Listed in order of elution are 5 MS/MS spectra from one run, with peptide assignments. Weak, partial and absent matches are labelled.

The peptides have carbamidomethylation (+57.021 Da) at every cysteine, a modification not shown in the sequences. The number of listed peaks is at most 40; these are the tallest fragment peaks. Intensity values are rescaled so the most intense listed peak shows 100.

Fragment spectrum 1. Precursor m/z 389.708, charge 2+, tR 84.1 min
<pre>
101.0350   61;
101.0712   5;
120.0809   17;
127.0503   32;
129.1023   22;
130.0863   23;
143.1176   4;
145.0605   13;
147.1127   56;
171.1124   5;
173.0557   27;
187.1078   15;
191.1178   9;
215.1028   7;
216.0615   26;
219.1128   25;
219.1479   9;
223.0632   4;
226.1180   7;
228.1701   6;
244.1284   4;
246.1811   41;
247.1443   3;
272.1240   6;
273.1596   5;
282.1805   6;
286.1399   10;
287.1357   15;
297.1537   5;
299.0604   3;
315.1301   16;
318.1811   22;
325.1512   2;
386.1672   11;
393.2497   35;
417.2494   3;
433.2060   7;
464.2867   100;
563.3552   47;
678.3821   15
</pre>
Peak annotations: no ion series assigned
Best match: no peptide assigned

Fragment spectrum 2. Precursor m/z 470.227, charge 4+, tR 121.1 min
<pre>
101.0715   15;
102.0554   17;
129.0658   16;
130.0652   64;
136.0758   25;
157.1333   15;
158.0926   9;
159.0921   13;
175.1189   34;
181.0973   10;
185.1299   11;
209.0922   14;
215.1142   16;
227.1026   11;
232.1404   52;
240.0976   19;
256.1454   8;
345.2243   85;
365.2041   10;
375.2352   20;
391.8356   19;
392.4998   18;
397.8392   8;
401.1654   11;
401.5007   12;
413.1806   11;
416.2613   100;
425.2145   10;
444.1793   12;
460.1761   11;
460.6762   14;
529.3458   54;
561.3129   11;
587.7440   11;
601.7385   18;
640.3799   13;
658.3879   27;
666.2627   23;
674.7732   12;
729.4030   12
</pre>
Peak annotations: no ion series assigned
Best match: no peptide assigned

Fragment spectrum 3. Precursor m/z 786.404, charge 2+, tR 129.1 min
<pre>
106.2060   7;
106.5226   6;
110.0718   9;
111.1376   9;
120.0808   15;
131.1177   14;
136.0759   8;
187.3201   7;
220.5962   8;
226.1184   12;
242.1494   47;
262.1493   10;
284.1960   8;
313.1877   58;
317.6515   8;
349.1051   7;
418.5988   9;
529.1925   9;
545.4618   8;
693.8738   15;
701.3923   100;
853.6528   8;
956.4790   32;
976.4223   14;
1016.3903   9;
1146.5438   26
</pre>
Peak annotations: b2 at 242.1494; internal LGL at 284.1960; b3 at 313.1877; y8 at 976.4223; y10 at 1146.5438
Best match: IQALGLGEDWNVEK (75%)

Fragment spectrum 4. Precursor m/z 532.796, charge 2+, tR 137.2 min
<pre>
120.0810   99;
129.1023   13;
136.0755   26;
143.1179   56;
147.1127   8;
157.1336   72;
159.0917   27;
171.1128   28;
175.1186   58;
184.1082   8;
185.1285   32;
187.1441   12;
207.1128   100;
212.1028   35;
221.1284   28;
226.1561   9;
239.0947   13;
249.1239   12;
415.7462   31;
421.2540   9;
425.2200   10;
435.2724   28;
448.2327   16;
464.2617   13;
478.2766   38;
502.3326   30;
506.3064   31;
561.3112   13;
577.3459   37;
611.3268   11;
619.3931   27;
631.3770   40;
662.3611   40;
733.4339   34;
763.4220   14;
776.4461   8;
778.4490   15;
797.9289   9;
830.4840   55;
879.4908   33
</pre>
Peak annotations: imm F at 120.0810; y1 at 175.1186; a2 at 207.1128; y7++ at 415.7462; y3 at 435.2724; y4 at 506.3064; y5 at 619.3931; y6 at 733.4339; y7 at 830.4840
Best match: SFPNLAFIR (90%)
Calculated monoisotopic mass: 1063.5815 Da | Taxon: Macaca mulatta

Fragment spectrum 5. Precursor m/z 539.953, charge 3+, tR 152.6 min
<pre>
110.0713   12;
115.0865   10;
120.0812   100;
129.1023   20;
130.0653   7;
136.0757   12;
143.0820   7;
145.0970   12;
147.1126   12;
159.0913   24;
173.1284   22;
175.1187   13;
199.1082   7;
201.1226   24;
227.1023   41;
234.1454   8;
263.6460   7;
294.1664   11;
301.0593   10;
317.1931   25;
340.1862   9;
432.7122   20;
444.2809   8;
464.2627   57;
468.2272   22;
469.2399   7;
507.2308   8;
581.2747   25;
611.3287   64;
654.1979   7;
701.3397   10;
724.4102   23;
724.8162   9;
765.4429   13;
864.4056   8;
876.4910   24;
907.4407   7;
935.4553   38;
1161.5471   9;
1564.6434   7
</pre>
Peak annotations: no ion series assigned
Best match: not identified

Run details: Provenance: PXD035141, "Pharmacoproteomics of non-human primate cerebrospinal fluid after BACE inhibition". The sample comes from Macaca mulatta. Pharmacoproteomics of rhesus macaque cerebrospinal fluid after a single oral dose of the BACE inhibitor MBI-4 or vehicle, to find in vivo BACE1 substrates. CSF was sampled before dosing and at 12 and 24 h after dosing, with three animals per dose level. Conditions of this sample: material: cerebrospinal fluid. The enzyme used for digestion was trypsin. Peptides were fragmented with HCD and the spectra were recorded on Q Exactive.